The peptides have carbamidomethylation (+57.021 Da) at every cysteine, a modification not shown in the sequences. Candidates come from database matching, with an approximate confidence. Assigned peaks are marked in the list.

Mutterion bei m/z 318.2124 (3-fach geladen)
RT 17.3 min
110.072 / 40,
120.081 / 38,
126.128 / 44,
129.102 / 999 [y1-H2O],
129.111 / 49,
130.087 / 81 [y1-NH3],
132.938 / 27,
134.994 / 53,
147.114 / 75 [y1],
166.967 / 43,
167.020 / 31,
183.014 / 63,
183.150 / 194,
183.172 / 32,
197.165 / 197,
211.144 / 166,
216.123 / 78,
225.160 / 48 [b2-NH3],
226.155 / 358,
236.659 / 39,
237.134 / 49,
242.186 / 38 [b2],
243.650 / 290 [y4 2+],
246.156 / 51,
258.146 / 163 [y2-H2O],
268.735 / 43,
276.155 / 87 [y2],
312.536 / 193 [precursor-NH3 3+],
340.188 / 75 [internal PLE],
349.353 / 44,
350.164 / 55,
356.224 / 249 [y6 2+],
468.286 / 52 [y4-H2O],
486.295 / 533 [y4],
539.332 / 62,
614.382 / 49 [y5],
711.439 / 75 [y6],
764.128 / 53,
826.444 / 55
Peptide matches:
1) KLPKPLEK (0.99)
Chemical formula: C45H81N11O11; Explained intensity: 62%; Taxon: Homo sapiens

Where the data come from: The sample analysed here came from Homo sapiens. Proteins were digested with trypsin. The experiment used HCD for fragmentation.